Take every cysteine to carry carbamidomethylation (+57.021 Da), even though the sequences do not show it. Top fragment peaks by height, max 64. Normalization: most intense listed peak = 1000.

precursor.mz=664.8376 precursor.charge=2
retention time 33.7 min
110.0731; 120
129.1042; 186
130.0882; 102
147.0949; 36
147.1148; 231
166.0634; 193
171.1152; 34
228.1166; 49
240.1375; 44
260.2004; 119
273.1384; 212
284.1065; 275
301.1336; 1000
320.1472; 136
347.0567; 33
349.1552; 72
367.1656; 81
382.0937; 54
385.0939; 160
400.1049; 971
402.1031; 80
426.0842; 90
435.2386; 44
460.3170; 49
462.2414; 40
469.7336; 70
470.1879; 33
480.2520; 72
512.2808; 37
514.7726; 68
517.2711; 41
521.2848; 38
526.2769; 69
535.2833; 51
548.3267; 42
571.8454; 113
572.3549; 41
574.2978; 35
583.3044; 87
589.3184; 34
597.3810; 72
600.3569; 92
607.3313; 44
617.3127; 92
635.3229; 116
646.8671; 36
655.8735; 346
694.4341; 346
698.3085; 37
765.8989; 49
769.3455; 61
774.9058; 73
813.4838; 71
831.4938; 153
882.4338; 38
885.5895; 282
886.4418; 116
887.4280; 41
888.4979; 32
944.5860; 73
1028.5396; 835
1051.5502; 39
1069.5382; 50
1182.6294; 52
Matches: {"YHPNEEVEALK": "high, 90%"}
Modified residues: none
Molecular formula: C59H89N15O20
Mass error: +14.9 ppm
Explained intensity: 36%
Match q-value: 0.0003
Protein's organism: Carnobacterium maltaromaticum
Stretches of unproven order: P3-A9
Peak identities: 110.0731: imm(H), 129.1042: y1-H2O+, 130.0882: y1-NH3+, 147.1148: y1+, 260.2004: y2+, 273.1384: a2+, 301.1336: b2+, 514.7726: y9++, 574.2978: y10-H2O++, 583.3044: y10++, 698.3085: internal-PNEEVE, 1028.5396: y9+
Another precursor seems to contribute: EGPTLHPHSLIK (2+), giving 460.3170: y4+, 597.3810: y5+, 635.3229: b6+, 694.4341: y6+, 831.4938: y7+, 944.5860: y8+

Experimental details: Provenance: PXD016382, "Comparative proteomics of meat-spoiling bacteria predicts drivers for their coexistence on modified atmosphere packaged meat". Conditions of this sample: material: bacterial cells; medium: meat simulation medium; time: exponential growth phase. The protease used was trypsin. Peptides were fragmented with HCD and the spectra were recorded on Q Exactive HF-X.